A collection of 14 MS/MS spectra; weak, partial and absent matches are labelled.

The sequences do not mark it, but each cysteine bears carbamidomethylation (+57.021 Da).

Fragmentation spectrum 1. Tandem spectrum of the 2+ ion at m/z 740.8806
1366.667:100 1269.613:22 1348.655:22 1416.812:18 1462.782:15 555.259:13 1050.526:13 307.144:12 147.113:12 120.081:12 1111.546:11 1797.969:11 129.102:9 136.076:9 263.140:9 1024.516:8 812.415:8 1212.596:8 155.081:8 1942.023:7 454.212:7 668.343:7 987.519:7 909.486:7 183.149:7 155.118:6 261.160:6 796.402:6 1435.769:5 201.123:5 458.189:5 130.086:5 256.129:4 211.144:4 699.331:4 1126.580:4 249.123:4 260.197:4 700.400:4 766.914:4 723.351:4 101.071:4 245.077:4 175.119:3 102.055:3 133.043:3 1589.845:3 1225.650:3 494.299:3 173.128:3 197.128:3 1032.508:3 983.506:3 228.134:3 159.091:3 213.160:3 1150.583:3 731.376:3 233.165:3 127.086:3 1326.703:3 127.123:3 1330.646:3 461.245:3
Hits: {"IPGTSDLQITFCK selected as M+1": "99%"}
PTMs: only the fixed ones
Chemical formula: C65H106N16O21S
Observed mass: 1479.747 Da (M+1 peak)
Fragment assignments: {"y12": 1366.667, "y11": 1269.613, "y12-H2O": 1348.655, "y4": 555.259, "y2": 307.144, "y1": 147.113, "immonium F": 120.081, "y9": 1111.546, "y1-H2O": 129.102, "y8": 1024.516, "b8": 812.415, "y10": 1212.596, "internal-PG": 155.081, "y3": 454.212, "y5": 668.343, "y7": 909.486, "a2": 183.149, "y6": 796.402, "internal-PGTSD": 458.189, "y1-NH3": 130.086, "internal-PGT": 256.129, "b2": 211.144, "internal-TF": 249.123, "immonium Q": 101.071, "immonium C(cam)": 133.043, "parent-H2O++": 731.376, "internal-PG-CO": 127.086}

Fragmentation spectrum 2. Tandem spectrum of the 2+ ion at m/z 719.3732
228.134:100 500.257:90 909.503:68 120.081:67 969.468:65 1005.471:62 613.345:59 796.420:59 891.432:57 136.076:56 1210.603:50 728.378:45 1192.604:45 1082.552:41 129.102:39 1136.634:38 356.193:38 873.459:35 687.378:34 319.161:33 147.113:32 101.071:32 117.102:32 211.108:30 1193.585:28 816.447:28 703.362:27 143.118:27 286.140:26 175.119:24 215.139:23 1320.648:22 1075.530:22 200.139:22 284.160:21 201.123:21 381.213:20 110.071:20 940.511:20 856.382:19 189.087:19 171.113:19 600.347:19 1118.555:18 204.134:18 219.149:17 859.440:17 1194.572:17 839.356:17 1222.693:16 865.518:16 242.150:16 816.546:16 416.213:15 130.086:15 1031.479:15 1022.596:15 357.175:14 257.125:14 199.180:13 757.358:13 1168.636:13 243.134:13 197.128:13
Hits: {"VQQLLQDFFN[Deamidated]GK": "99%"}
PTMs: deamidation on N10
Chemical formula: C66H100N16O20
Observed mass: 1436.732 Da
Fragment assignments: {"b2": 228.134, "immonium F": 120.081, "y8": 969.468, "y10": 1210.603, "y10-H2O": 1192.604, "y9": 1082.552, "y1-H2O": 129.102, "b3": 356.193, "y3": 319.161, "y1": 147.113, "immonium Q": 101.071, "b2-NH3": 211.108, "y10-NH3": 1193.585, "y11-H2O": 1320.648, "a2": 200.139, "y7": 856.382, "y2": 204.134, "y7-NH3": 839.356, "y1-NH3": 130.086, "internal-LQD": 357.175}

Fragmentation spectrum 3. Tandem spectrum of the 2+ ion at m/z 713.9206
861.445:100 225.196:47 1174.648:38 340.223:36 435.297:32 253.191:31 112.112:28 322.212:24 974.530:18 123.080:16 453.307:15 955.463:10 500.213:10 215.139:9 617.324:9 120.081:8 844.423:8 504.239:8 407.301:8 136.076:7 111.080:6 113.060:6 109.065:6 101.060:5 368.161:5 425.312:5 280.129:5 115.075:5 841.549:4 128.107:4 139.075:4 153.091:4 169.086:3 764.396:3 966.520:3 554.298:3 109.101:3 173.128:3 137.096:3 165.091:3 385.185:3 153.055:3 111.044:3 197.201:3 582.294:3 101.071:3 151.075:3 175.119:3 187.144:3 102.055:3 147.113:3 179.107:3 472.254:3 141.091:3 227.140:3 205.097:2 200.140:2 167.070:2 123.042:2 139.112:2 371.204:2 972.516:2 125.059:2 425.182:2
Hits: {"[Delta:H(2)C(2)]-ILSLLPFLNNEK": "90%"}
PTMs: an acetaldehyde adduct on the N-terminus
Protein: Small ribosomal subunit protein bS18c (rps18, Q3C1K7)
Observed mass: 1425.827 Da
Fragment assignments: {"y7": 861.445, "a2": 225.196, "y10": 1174.648, "b3": 340.223, "b4-H2O": 435.297, "b2": 253.191, "a1": 112.112, "b3-H2O": 322.212, "y8": 974.530, "b4": 453.307, "y5": 617.324, "immonium F": 120.081, "y7-NH3": 844.423, "y4": 504.239, "a4": 425.312, "y6": 764.396, "immonium E": 102.055, "y1": 147.113, "internal-PFLN": 472.254}

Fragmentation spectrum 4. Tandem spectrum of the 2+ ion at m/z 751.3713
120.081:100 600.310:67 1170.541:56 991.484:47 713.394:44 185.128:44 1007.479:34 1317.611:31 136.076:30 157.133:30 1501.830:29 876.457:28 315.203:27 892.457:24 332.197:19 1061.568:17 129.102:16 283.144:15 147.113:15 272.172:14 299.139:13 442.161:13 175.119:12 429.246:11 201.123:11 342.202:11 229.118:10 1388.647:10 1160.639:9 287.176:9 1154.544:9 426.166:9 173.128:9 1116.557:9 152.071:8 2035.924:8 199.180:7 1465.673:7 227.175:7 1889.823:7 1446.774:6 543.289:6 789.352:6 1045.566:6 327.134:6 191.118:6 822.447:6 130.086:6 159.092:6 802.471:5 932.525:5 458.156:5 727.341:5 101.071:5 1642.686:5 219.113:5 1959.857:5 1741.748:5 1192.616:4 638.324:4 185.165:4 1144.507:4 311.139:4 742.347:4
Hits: no reliable match
Observed mass: 1500.728 Da

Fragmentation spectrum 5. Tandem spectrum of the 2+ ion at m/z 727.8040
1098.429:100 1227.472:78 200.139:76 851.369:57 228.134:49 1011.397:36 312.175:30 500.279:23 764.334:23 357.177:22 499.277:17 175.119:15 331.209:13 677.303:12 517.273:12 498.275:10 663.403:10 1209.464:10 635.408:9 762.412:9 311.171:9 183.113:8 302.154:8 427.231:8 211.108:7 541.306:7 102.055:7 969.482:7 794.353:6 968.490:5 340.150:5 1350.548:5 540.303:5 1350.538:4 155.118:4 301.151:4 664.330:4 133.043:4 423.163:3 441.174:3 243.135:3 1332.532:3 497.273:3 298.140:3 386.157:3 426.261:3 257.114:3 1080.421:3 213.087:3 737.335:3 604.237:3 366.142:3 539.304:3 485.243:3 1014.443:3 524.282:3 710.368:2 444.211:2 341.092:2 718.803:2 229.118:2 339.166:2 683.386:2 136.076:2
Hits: {"[Delta:H(2)C(2)]-EGGGGGYGGGGGGYGGGR": "40%"}
Observed mass: 1453.593 Da
Fragment assignments: {"y11": 851.369, "y1": 175.119, "immonium E": 102.055, "y10": 794.353, "b6-H2O": 423.163, "b6": 441.174, "b2": 213.087, "y9": 737.335, "b7": 604.237, "b5-H2O": 366.142, "y12": 1014.443, "parent-H2O++": 718.803, "immonium Y": 136.076}

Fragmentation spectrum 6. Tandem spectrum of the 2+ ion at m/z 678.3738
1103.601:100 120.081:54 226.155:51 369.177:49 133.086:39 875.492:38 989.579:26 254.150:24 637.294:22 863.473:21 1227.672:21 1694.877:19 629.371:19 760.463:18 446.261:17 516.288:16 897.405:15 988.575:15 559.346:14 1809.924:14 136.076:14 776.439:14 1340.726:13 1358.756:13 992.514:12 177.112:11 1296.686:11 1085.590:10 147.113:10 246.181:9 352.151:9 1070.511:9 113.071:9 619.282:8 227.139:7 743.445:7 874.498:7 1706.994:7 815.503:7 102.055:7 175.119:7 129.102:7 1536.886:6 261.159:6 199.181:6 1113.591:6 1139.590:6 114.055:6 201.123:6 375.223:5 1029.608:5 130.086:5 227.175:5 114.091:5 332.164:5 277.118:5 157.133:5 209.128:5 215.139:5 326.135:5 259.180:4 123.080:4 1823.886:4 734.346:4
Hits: {"[Delta:H(2)C(2)]-NLDLDSIIAEVK": "85%"}
PTMs: an acetaldehyde adduct on the N-terminus
Observed mass: 1354.733 Da
Fragment assignments: {"a2": 226.155, "b3": 369.177, "b2": 254.150, "y4": 446.261, "y5": 559.346, "y1": 147.113, "y2": 246.181, "b3-NH3": 352.151, "a1": 113.071, "immonium E": 102.055, "y1-H2O": 129.102, "y3": 375.223, "y1-NH3": 130.086}

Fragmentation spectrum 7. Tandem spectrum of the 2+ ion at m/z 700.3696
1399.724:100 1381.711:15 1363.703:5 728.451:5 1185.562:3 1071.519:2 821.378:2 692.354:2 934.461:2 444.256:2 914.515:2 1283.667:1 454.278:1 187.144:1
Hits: {"[Acetyl]-QSVEADINGLRR": "35%"}
Observed mass: 1398.725 Da
Fragment assignments: {"parent": 1399.724, "y6": 728.451, "y8": 914.515}

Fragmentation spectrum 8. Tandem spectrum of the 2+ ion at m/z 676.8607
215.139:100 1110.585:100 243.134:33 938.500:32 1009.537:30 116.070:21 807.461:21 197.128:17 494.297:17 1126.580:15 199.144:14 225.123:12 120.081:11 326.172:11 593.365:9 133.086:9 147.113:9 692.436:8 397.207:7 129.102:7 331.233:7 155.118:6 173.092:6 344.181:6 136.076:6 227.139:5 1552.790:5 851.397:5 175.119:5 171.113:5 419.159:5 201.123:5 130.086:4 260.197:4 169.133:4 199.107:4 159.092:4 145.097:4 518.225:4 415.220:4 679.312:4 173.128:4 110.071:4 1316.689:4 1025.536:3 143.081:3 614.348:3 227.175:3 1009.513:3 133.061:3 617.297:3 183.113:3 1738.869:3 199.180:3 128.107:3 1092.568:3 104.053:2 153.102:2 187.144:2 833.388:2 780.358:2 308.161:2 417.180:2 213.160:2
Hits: {"[Acetyl]-TVTAMDVVYALK": "65%"}
Observed mass: 1351.707 Da
Fragment assignments: {"a2": 215.139, "y10": 1110.585, "b2": 243.134, "y8": 938.500, "y9": 1009.537, "a1": 116.070, "y7": 807.461, "y4": 494.297, "internal-VV": 199.144, "b2-H2O": 225.123, "b3-H2O": 326.172, "y5": 593.365, "y1": 147.113, "y6": 692.436, "b4-H2O": 397.207, "y1-H2O": 129.102, "y3": 331.233, "internal-TA": 173.092, "b3": 344.181, "immonium Y": 136.076, "internal-TAMD": 419.159, "internal-VT": 201.123, "y1-NH3": 130.086, "y2": 260.197, "internal-TA-CO": 145.097, "b4": 415.220, "internal-VT-CO": 173.128, "internal-VT-H2O": 183.113, "y10-H2O": 1092.568, "immonium M": 104.053, "internal-AMDV": 417.180}

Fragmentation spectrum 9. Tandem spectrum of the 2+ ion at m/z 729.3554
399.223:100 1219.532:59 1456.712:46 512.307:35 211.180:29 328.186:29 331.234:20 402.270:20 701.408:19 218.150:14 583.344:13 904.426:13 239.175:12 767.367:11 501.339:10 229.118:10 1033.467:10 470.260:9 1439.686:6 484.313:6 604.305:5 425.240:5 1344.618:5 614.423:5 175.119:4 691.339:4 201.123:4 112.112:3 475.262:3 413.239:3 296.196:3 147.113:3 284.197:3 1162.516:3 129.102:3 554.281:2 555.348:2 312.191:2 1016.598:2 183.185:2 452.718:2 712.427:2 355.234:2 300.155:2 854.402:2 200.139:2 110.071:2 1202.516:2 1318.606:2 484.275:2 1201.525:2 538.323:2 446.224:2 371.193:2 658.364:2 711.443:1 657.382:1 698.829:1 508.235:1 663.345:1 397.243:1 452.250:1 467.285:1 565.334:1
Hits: {"[Delta:H(2)C(2)]-IVGEEHYETAQR": "55%"}
Observed mass: 1456.696 Da
Fragment assignments: {"y10": 1219.532, "a2": 211.180, "y7": 904.426, "b2": 239.175, "y6": 767.367, "y8": 1033.467, "y5": 604.305, "b4": 425.240, "y1": 175.119, "b6": 691.339, "a1": 112.112, "y4": 475.262, "b3": 296.196, "y9": 1162.516, "b5": 554.281, "y7++": 452.718, "b7": 854.402, "immonium H": 110.071, "y10-NH3": 1202.516, "y11": 1318.606, "y10-H2O": 1201.525, "y8-H2O++": 508.235, "a6": 663.345, "a4": 397.243}

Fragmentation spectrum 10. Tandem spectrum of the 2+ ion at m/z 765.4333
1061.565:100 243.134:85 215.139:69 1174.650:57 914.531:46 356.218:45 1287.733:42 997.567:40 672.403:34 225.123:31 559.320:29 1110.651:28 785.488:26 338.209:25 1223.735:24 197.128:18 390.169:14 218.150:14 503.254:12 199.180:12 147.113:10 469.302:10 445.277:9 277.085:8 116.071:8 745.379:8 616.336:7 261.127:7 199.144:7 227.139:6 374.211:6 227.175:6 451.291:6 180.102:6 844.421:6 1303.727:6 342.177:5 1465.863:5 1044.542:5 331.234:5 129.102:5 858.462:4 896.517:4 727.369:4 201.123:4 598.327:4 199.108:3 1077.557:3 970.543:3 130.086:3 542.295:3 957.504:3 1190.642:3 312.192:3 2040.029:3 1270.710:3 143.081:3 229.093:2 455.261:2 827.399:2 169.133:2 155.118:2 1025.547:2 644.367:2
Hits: {"[Acetyl]-TVLIM[Oxidation]ELINNIAK": "45%"}
Observed mass: 1528.852 Da
Fragment assignments: {"y9": 1061.565, "b2": 243.134, "a2": 215.139, "y10": 1174.650, "y8": 914.531, "b3": 356.218, "y11": 1287.733, "y9-CH4SO": 997.567, "y6": 672.403, "b2-H2O": 225.123, "y5": 559.320, "y10-CH4SO": 1110.651, "y7": 785.488, "b3-H2O": 338.209, "y11-CH4SO": 1223.735, "internal-IM[Oxidation]E": 390.169, "y2": 218.150, "internal-LIM[Oxidation]E": 503.254, "internal-LI-CO": 199.180, "y1": 147.113, "b4": 469.302, "y4": 445.277, "internal-M[Oxidation]E": 277.085, "a1": 116.071, "b6": 745.379, "b5": 616.336, "internal-IM[Oxidation]": 261.127, "internal-LIM[Oxidation]": 374.211, "internal-LI": 227.175, "b4-H2O": 451.291, "internal-INN": 342.177, "y9-NH3": 1044.542, "y3": 331.234, "y1-H2O": 129.102, "b7": 858.462, "y8-H2O": 896.517, "b6-H2O": 727.369, "y2-NH3": 201.123, "b5-H2O": 598.327, "y1-NH3": 130.086, "y5-NH3": 542.295, "y11-NH3": 1270.710, "internal-NN": 229.093, "internal-LINN": 455.261, "y11++": 644.367}

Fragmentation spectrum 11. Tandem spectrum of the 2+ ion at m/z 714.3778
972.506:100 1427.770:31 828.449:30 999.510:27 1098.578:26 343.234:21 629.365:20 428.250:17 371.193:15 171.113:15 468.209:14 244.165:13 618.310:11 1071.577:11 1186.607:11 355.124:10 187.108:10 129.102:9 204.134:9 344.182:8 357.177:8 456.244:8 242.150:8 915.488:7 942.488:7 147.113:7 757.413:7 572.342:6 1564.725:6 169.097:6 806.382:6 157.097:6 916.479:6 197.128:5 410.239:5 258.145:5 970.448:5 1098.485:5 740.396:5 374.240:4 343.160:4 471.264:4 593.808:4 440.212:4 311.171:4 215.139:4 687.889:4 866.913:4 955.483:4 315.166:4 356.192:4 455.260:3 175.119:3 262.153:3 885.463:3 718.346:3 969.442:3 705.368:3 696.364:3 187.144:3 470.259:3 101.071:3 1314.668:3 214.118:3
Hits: {"LGAN[Deamidated]VGSAQGPTGLGK": "99%"}
PTMs: deamidation on N4
Chemical formula: C60H102N18O22
Observed mass: 1426.741 Da
Fragment assignments: {"y11": 972.506, "y9": 828.449, "y7": 629.365, "a5": 428.250, "b2": 171.113, "y12": 1071.577, "y13": 1186.607, "y2-NH3": 187.108, "y1-H2O": 129.102, "y2": 204.134, "b4": 357.177, "b5": 456.244, "b3": 242.150, "y10": 915.488, "y1": 147.113, "y8": 757.413, "y6": 572.342, "internal-VG": 157.097, "y8-NH3": 740.396, "y4": 374.240, "internal-GAN[Deamidated]V": 343.160, "y13++": 593.808, "y11-NH3": 955.483, "internal-VGSA": 315.166, "parent-H2O++": 705.368, "immonium Q": 101.071, "y15": 1314.668}

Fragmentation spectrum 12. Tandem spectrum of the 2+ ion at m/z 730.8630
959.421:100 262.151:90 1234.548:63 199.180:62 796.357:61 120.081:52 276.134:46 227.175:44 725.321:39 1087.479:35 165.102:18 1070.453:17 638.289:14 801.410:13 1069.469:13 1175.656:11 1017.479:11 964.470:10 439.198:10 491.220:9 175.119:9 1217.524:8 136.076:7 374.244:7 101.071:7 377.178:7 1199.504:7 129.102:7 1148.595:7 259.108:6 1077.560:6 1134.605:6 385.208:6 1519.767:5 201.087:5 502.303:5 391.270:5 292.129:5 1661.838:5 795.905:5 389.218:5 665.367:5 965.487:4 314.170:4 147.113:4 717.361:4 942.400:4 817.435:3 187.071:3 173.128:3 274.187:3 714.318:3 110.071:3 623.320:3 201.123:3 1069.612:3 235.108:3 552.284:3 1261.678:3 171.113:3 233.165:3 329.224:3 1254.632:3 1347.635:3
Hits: {"LIFQYASFNN[Deamidated]SR": "99%"}
PTMs: deamidation on N10
Chemical formula: C67H97N17O20
Observed mass: 1459.711 Da
Fragment assignments: {"y8": 959.421, "y2": 262.151, "y10": 1234.548, "a2": 199.180, "y7": 796.357, "immonium F": 120.081, "internal-FQ": 276.134, "b2": 227.175, "y6": 725.321, "y9": 1087.479, "y9-NH3": 1070.453, "y5": 638.289, "y9-H2O": 1069.469, "internal-FQY": 439.198, "y4": 491.220, "y1": 175.119, "y10-NH3": 1217.524, "immonium Y": 136.076, "b3": 374.244, "immonium Q": 101.071, "y3": 377.178, "b4": 502.303, "internal-QY": 292.129, "internal-IFQ": 389.218, "b5": 665.367, "y8-NH3": 942.400, "internal-YA": 235.108, "internal-IFQY": 552.284, "y11": 1347.635}

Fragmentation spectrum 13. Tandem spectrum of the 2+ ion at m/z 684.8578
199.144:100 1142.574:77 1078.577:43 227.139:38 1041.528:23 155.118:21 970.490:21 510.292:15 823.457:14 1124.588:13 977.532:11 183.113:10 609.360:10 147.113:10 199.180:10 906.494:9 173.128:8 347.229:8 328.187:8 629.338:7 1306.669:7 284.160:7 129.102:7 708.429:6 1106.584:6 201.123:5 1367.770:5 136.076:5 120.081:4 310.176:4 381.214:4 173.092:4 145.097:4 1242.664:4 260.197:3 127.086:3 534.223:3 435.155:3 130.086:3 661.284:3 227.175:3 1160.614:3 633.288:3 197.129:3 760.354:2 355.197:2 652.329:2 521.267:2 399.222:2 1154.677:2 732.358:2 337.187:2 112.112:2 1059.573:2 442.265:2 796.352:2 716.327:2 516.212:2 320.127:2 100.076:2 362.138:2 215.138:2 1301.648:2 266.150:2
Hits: {"[Delta:H(2)C(2)]-TVTAM[Oxidation]DVVYSLK": "70%"}
Observed mass: 1367.701 Da
Fragment assignments: {"a2": 199.144, "y10": 1142.574, "y10-CH4SO": 1078.577, "b2": 227.139, "y9": 1041.528, "y8": 970.490, "y4": 510.292, "y7": 823.457, "y9-CH4SO": 977.532, "internal-VT-H2O": 183.113, "y5": 609.360, "y1": 147.113, "y8-CH4SO": 906.494, "internal-VT-CO": 173.128, "y3": 347.229, "b3": 328.187, "y1-H2O": 129.102, "y6": 708.429, "internal-VT": 201.123, "immonium Y": 136.076, "b3-H2O": 310.176, "b4-H2O": 381.214, "internal-TA": 173.092, "internal-TA-CO": 145.097, "y2": 260.197, "internal-TAM[Oxidation]D": 435.155, "y1-NH3": 130.086, "b6": 661.284, "a6": 633.288, "b7": 760.354, "y9++": 521.267, "b4": 399.222, "a7": 732.358, "internal-TAM[Oxidation]": 320.127, "a1": 100.076, "internal-M[Oxidation]DV": 362.138}

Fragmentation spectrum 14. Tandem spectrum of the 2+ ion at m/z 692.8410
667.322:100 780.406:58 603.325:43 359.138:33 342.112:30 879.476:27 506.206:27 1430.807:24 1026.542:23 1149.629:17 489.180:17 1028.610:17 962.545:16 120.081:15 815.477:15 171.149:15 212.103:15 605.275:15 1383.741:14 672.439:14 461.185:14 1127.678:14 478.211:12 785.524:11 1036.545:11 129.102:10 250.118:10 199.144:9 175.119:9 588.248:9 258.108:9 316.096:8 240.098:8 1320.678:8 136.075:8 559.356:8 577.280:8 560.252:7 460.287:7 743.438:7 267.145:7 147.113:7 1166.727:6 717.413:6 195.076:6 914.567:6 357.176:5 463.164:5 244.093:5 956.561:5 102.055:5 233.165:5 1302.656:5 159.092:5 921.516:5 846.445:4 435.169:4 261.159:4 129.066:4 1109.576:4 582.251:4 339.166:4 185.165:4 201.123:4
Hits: {"[Acetyl]-QGMFVIPFM[Oxidation]TR": "60%"}
Observed mass: 1383.667 Da
Fragment assignments: {"y5": 667.322, "y6": 780.406, "y5-CH4SO": 603.325, "b3": 359.138, "b3-NH3": 342.112, "y7": 879.476, "b4": 506.206, "y8": 1026.542, "b4-NH3": 489.180, "y8-CH4SO": 962.545, "immonium F": 120.081, "y7-CH4SO": 815.477, "b5": 605.275, "a4": 478.211, "y1": 175.119, "b5-NH3": 588.248, "a5": 577.280}

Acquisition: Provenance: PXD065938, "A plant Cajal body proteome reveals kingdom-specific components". Sampled organism(s): Nicotiana benthamiana. Formaldehyde-fixed leaves; FANS then FAPS of CoilinA-GFP particles, ultracentrifugation; or TurboID biotin labelling with streptavidin enrichment. SDS-PAGE in-gel digestion, C18 StageTips; nanoLC-MS/MS on Exploris 480 (top20 HCD) or Q Exactive HF (top7). The protease used was trypsin. Peaks come from MaxQuant's processed lists, in which most multiply charged fragments are given as 1+.